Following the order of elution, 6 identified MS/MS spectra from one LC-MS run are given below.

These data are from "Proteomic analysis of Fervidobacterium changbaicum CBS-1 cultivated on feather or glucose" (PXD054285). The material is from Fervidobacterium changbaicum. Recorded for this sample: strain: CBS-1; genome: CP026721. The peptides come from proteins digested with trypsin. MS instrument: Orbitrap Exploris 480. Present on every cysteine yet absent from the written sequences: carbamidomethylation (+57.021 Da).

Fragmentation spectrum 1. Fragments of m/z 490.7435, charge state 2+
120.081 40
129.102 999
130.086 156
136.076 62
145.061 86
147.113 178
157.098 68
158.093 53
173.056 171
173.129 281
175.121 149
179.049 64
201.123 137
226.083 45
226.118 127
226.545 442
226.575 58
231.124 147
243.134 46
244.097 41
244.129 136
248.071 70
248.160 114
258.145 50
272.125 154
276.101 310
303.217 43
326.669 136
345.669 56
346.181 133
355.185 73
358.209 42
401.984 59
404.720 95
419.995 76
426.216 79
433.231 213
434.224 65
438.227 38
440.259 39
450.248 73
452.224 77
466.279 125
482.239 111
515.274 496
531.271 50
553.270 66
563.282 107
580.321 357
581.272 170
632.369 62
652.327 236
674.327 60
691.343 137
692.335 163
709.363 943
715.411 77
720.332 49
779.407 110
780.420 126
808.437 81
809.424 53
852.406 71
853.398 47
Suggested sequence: DGVENYRK
Estimated confidence: very high
Intensity explained: 45%
Taxon: Fervidobacterium changbaicum
Neutral mass: 979.472 Da
Order taken from the database: none
Identified fragments:
y1-H2O	129.10
y1-NH3	130.09
Y immonium	136.08
a2	145.06
y1	147.11
b2	173.06
a3	244.13
b3	272.13
y2	303.22
y5-H2O^2	346.18
y5^2	355.19
y6^2	404.72
y7^2	433.23
y3	466.28
y4	580.32
y5-NH3	692.34
y5	709.36
y6	808.44

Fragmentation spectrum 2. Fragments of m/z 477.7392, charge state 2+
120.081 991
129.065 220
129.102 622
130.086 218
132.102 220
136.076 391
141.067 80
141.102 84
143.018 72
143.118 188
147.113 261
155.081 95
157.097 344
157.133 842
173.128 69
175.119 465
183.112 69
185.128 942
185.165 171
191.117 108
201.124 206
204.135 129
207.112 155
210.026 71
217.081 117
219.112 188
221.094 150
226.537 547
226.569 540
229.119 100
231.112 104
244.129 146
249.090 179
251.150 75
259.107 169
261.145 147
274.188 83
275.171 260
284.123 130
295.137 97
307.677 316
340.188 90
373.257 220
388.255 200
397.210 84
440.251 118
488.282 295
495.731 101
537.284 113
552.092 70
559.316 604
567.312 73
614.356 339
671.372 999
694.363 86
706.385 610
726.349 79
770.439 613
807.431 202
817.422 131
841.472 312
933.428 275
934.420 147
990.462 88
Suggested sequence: M[+15.9949]TFADVVR
Estimated confidence: very high
Intensity explained: 23%
Taxon: Fervidobacterium changbaicum
Neutral mass: 953.464 Da
Order taken from the database: none
Identified fragments:
F immonium	120.08
y1	175.12
a2	221.09
b2	249.09
y2	274.19
y3	373.26
y4	488.28
y5	559.32
y6	706.39
y7	807.43
Likely also present: LAVGPELAGK, charge 2, m/z 477.78; its peaks: y1 147.11, b2 185.13, y2 204.14, y3 275.17, y4 388.26, b6 567.31, y7 671.37, y8 770.44, y9 841.47

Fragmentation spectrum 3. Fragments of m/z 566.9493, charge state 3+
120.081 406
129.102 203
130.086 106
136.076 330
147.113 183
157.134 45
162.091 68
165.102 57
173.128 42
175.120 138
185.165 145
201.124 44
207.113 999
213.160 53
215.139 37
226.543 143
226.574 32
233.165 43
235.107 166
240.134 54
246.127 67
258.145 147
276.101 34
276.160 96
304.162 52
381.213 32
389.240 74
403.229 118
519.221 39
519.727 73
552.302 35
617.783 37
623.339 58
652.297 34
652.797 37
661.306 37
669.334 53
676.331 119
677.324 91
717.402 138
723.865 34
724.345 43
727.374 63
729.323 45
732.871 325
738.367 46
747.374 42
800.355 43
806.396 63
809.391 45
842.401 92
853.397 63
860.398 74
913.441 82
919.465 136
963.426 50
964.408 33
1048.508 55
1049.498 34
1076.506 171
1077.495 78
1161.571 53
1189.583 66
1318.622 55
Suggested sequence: SFINREVDDAYLEK
Estimated confidence: very high
Intensity explained: 58%
Taxon: Fervidobacterium changbaicum
Neutral mass: 1697.826 Da
Order taken from the database: N4-E6
Identified fragments:
F immonium	120.08
y1-H2O	129.10
y1-NH3	130.09
Y immonium	136.08
y1	147.11
a2	207.11
b2	235.11
y2-H2O	258.15
y2	276.16
y3	389.24
y4	552.30
y5	623.34
y11^2	676.33
y12-H2O^2	723.87
y12^2	732.87
y6	738.37
b6	747.37
y13^2	806.40
y7	853.40
a9	1048.51
b9	1076.51

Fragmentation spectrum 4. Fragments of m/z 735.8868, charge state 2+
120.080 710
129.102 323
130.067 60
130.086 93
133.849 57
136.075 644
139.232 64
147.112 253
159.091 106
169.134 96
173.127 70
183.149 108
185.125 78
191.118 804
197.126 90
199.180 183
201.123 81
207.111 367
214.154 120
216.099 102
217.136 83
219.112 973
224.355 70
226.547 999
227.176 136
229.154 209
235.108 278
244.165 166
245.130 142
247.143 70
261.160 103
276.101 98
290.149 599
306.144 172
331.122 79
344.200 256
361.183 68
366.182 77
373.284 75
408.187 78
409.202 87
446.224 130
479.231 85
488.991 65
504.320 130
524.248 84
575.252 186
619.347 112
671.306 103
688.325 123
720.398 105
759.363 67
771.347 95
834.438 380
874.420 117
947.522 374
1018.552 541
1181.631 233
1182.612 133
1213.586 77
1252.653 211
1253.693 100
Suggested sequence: AFAYAINTDMLIK
Estimated confidence: very high
Intensity explained: 65%
Taxon: Fervidobacterium changbaicum
Neutral mass: 1469.759 Da
Order taken from the database: A1-F2
Identified fragments:
F immonium	120.08
y1-H2O	129.10
y1-NH3	130.09
Y immonium	136.08
y1	147.11
a2	191.12
internal LI-CO	199.18
internal AY-CO	207.11
internal NT	216.10
internal ML-CO	217.14
b2	219.11
internal LI	227.18
internal AY	235.11
internal ML	245.13
b3	290.15
internal AYA	306.14
internal NTD	331.12
y3	373.28
y4	504.32
b5	524.25
y5	619.35
y6	720.40
y7	834.44
y8	947.52
y9	1018.55
y10	1181.63
y11	1252.65

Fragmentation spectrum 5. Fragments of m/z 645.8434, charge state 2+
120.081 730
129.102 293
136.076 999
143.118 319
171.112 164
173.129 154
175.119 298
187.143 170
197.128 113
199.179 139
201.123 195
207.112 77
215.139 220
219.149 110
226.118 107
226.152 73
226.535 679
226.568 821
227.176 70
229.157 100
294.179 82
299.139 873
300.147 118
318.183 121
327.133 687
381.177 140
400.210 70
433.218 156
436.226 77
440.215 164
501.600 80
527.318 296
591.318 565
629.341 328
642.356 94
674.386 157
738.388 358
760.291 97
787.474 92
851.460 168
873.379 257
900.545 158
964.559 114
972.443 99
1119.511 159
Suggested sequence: YYILFPIM[+15.9949]SK
Estimated confidence: very high
Intensity explained: 52%
Taxon: Fervidobacterium changbaicum
Neutral mass: 1289.672 Da
Order taken from the database: P6-I7, M8-K10
Identified fragments:
F immonium	120.08
y1-H2O	129.10
Y immonium	136.08
internal IL-CO	199.18
internal IL	227.18
a2	299.14
b2	327.13
y3	381.18
b3	440.22
y5-CH4SO	527.32
y5	591.32
y6-CH4SO	674.39
y6	738.39
y7-CH4SO	787.47
y7	851.46
y8	964.56

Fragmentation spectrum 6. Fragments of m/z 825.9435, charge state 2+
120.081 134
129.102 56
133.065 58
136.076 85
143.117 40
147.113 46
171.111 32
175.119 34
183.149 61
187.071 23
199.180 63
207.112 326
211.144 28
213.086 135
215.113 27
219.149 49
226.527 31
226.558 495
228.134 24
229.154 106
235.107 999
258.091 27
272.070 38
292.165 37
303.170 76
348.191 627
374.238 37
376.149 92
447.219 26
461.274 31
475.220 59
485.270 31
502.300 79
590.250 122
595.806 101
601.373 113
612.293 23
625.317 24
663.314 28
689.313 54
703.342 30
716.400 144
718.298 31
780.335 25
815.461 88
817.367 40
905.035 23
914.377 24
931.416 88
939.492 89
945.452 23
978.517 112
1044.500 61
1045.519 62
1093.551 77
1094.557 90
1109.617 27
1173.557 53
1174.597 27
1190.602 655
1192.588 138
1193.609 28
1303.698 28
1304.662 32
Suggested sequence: SFLLPDYVDVQNIK
Estimated confidence: very high
Intensity explained: 67%
Taxon: Fervidobacterium changbaicum
Neutral mass: 1649.872 Da
Order taken from the database: S1-F2, N12-I13
Identified fragments:
F immonium	120.08
y1-H2O	129.10
Y immonium	136.08
y1	147.11
internal LP-CO	183.15
a2	207.11
internal LP	211.14
internal PD	213.09
internal VQ	228.13
b2	235.11
b3	348.19
y3	374.24
internal PDY	376.15
b4	461.27
internal PDYV	475.22
y4-NH3	485.27
y4	502.30
y10^2	595.81
y5	601.37
internal PDYVDV	689.31
y6	716.40
y7	815.46
y8	978.52
y9	1093.55
y9 13C	1094.56
y10	1190.60
y11	1303.70